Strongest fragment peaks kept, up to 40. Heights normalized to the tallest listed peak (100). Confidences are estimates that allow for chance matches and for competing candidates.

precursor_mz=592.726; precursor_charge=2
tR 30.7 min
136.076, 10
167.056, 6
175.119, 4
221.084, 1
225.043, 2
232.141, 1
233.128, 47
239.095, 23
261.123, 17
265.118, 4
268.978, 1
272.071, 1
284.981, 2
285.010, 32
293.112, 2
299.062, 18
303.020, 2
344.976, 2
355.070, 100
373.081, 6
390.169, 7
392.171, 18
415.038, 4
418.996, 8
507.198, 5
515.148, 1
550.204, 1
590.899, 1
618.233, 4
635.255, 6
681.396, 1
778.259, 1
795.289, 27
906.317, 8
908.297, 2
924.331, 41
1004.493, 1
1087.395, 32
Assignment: PYEC(+57.02)QDC(+57.02)GR
Posterior probability: 75%
Alternative assignments: PYEC(+57.02)NEC(+57.02)GR, probability 20%
Precursor neutral mass: 1183.437 Da
Peak annotations, assuming the first:
136.076, 10 imm. Y
167.056, 6 unknown
175.119, 4 y1
221.084, 1 unknown
225.043, 2 unknown
232.141, 1 y2
233.128, 47 a2
239.095, 23 unknown
261.123, 17 b2
265.118, 4 internal YE-CO
268.978, 1 unknown
272.071, 1 unknown
284.981, 2 unknown
285.010, 32 unknown
293.112, 2 internal YE
299.062, 18 unknown
303.020, 2 unknown
344.976, 2 unknown
355.070, 100 unknown
373.081, 6 unknown
390.169, 7 b3
392.171, 18 y3
415.038, 4 unknown
418.996, 8 unknown
507.198, 5 y4
515.148, 1 unknown
550.204, 1 unknown
590.899, 1 unknown
618.233, 4 y5-NH3
635.255, 6 y5
681.396, 1 unknown
778.259, 1 y6-NH3
795.289, 27 y6
906.317, 8 y7-H2O
908.297, 2 unknown
924.331, 41 y7
1004.493, 1 unknown
1087.395, 32 y8

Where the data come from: Sample from Homo sapiens. Sample details: strain: HEK293T; material: cells; method: Q Exactive, data-dependent MS/MS. Protein digestion was performed with trypsin. Which fragmentation method? HCD.